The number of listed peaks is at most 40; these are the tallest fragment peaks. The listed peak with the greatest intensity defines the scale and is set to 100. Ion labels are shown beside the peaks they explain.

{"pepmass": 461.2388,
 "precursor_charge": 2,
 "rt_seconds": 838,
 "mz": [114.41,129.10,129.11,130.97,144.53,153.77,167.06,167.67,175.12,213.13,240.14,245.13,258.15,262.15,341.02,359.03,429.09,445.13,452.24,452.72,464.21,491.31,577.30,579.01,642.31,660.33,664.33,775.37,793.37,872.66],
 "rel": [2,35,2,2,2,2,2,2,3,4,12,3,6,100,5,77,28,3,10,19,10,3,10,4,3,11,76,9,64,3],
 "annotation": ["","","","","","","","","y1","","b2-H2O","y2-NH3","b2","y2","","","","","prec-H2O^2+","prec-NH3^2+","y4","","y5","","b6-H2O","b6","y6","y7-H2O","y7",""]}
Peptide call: KESLSDSR
Assignment confidence: almost certain
Calculated monoisotopic mass: 920.4563 Da
Share of listed intensity explained: 66%
Cleavages seen: 6 of 7
Taxon: Homo sapiens
Neutral mass: 920.463 Da

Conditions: Taxon: Homo sapiens. The peptides result from digestion with trypsin. Precursor fragmentation: HCD.